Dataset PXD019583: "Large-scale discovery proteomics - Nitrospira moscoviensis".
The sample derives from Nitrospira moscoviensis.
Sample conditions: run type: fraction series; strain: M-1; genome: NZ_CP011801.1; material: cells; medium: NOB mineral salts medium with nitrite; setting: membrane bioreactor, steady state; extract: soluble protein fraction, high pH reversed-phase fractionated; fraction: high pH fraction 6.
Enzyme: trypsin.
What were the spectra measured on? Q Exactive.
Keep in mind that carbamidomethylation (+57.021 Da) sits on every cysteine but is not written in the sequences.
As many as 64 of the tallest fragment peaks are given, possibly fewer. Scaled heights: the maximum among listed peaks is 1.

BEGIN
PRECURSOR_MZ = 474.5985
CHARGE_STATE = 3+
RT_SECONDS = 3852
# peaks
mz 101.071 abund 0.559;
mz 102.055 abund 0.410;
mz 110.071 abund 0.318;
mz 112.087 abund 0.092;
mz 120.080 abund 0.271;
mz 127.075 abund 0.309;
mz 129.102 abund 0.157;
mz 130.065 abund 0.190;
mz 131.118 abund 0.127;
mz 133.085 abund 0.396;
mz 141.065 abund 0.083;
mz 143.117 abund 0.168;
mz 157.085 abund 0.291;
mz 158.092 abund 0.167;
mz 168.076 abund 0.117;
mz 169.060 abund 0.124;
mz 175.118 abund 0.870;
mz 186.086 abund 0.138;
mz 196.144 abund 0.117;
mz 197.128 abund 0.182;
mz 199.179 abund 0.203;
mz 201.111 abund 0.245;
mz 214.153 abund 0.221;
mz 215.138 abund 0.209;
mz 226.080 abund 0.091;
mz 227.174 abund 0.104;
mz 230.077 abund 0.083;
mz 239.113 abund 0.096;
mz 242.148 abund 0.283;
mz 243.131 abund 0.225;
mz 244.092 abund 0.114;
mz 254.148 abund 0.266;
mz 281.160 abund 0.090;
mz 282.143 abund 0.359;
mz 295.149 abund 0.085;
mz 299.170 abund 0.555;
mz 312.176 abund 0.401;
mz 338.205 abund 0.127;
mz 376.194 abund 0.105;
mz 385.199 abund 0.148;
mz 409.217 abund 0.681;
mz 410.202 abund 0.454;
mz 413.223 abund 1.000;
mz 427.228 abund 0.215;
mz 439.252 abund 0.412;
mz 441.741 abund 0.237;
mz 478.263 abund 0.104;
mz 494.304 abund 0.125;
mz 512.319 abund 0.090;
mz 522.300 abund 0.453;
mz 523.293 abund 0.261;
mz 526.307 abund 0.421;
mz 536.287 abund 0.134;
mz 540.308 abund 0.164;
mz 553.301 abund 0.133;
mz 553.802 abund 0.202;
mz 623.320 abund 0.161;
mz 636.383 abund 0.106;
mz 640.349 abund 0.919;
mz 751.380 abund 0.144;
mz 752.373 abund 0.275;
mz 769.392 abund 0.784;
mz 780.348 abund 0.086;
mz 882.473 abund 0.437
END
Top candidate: QGLQILENLTHR
Probability: 99%
Mods: none
Elemental formula: C61H104N20O19
Calculated mass: 1420.7787 Da
Precursor mass error: -3.5 ppm
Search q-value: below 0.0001
Species: Nitrospira moscoviensis
Assigned peaks:
101.071	a1
102.055	immonium E
110.071	immonium H
112.087	immonium R-NH3
158.092	a2
168.076	b2-H2O
169.060	b2-NH3
175.118	y1
186.086	b2
197.128	LT-H2O internal
199.179	IL-CO internal
214.153	LQ-CO internal
215.138	LT internal
226.080	EN-H2O internal
227.174	IL internal
239.113	TH internal
242.148	LQ internal
243.131	LE internal
244.092	EN internal
281.160	b3-H2O
282.143	b3-NH3
295.149	y2-NH3
299.170	b3
312.176	y2
376.194	y6-H2O^2
385.199	y6^2
409.217	b4-H2O
410.202	b4-NH3
413.223	y3
427.228	b4
441.741	y7^2
512.319	a5
522.300	b5-H2O
526.307	y4
540.308	b5
553.301	y9-H2O^2
553.802	y9-NH3^2
623.320	y5-NH3
640.349	y5
751.380	y6-H2O
769.392	y6
882.473	y7